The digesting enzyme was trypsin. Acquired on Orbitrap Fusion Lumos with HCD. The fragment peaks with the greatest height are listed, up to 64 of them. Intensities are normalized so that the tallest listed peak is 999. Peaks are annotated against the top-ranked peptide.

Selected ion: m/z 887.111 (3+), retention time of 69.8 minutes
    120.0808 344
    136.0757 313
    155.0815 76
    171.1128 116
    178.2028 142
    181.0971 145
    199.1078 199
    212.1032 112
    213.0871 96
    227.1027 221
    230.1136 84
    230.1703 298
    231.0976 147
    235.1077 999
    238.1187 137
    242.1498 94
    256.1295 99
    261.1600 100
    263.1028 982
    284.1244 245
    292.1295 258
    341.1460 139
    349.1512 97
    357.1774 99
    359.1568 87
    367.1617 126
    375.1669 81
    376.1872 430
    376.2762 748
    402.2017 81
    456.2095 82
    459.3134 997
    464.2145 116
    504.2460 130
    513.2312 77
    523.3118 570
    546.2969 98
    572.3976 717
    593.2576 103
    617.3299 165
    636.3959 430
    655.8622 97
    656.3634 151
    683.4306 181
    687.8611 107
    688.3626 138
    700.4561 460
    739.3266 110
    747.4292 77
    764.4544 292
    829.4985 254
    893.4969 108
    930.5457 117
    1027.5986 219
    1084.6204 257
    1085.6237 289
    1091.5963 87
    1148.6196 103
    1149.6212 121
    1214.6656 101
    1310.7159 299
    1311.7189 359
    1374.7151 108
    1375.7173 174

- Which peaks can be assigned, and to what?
  120.0808,immonium F
136.0757,immonium Y
155.0815,int(GP)
171.1128,int(LG)
181.0971,int(PT-H2O)
199.1078,int(PT)
212.1032,int(QT-H2O)
213.0871,int(TE-H2O)
227.1027,int(PE)
230.1136,int(QT)
230.1703,intact tag
231.0976,int(TE)
235.1077,a2
238.1187,int(GPT-H2O)
242.1498,int(QL)
256.1295,int(GPT)
261.1600,int(FL)
263.1028,b2
284.1244,int(PEG)
292.1295,int(YQ)
341.1460,int(QTE-H2O)
359.1568,int(QTE)
376.1872,b3
376.2762,y1
456.2095,int(PTEQ)
459.3134,y2-CH4SO
464.2145,int(AYQT)
523.3118,y2
546.2969,b5
572.3976,y3-CH4SO
617.3299,b6
636.3959,y3
655.8622,y10-CH4SO(2+)
656.3634,y10-CH4SO(2+) isotope
687.8611,y10(2+)
688.3626,y10(2+) isotope
700.4561,y4-CH4SO
747.4292,y4-NH3
764.4544,y4
829.4985,y5-CH4SO
893.4969,y5
930.5457,y6-CH4SO
1027.5986,y7-CH4SO
1084.6204,y8-CH4SO
1085.6237,y8-CH4SO isotope
1091.5963,y7
1148.6196,y8
1149.6212,y8 isotope
1310.7159,y10-CH4SO
1311.7189,y10-CH4SO isotope
1374.7151,y10
1375.7173,y10 isotope

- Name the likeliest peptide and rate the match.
  1. DFLLGAYQTEFPEGPTEQLM(+15.99)K(+229.16) (0.99)

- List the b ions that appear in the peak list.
  b2, b3, b5 and b6.

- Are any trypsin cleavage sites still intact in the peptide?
  None present.

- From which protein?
  Bifunctional epoxide hydrolase 2 (Ephx2, P34914), residues 35 to 55.